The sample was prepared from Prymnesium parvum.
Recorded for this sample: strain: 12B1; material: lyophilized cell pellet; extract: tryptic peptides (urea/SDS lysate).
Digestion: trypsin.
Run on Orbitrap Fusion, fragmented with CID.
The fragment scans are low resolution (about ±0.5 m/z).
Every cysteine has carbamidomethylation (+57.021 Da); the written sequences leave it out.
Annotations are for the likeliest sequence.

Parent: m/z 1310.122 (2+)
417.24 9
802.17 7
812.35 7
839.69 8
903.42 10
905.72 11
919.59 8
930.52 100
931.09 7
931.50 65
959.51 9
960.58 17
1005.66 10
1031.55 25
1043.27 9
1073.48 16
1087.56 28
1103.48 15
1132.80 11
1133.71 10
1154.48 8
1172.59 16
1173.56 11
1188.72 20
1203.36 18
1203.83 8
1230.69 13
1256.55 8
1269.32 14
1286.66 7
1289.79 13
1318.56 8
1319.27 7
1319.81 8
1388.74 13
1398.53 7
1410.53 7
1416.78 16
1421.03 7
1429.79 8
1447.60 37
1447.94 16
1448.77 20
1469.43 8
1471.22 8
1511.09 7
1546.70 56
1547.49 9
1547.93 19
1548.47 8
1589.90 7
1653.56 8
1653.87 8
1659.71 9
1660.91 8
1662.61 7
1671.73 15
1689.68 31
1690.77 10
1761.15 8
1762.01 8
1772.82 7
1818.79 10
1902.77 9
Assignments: 417.24 = y3; 930.52 = y8; 1031.55 = y9; 1132.80 = y10; 1203.83 = y11; 1318.56 = y12; 1447.60 = y13; 1546.70 = y14; 1659.71 = y15; 1772.82 = y16; 960.58 = b9; 1073.48 = b10; 1172.59 = b11; 1416.78 = b13; 1689.68 = b16; 1429.79 = y13-H2O; 1154.48 = b11-H2O; 1398.53 = b13-H2O; 1671.73 = b16-H2O; 1133.71 = y10 13C; 1173.56 = b11 13C; 1660.91 = y15 13C; 1690.77 = b16 13C
Putative peptide: GISNADCELIVEDATTPSSELIER (confidence 90%)
Modified residues: only the fixed ones; Molecular formula: C108H179N29O44S; Calculated monoisotopic mass: 2618.2381 Da; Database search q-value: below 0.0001; From protein: Adenylate kinase (AB1Y20_022915, A0AB34JBK0); Position in protein: 446-469; Taxon: Prymnesium parvum; Neutral mass: 2618.229 Da; Residues whose order the peaks leave open: G1-E8, P17-L21, I22-R24